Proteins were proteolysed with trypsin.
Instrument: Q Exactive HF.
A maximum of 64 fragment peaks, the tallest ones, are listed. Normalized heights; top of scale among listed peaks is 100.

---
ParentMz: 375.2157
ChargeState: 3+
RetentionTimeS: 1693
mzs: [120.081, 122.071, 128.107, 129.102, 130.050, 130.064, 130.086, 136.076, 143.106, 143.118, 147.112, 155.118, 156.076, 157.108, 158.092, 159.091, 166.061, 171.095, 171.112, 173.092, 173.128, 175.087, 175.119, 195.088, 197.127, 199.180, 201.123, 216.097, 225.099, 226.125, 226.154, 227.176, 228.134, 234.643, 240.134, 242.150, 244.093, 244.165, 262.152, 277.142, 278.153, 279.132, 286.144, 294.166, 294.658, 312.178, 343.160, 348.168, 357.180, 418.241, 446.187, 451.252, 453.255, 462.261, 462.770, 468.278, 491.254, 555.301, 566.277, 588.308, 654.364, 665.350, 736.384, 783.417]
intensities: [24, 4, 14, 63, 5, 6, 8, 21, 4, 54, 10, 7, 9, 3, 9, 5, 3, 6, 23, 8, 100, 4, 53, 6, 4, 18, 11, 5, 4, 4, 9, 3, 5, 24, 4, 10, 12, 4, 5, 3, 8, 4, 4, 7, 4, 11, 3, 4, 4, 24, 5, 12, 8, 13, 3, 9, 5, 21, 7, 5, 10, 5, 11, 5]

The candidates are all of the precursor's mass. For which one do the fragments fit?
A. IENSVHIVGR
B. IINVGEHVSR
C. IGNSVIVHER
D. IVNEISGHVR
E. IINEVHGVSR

Answer: E

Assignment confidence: probable
Annotated peaks:
y1	175.119
y2	262.152
y4	418.241
y5	555.301
y5^2	278.153
y6	654.364
y7	783.417
b2	227.176
y1-18	157.108
y1-17	158.092
a2	199.180
internal NEV	343.160
internal INE	357.180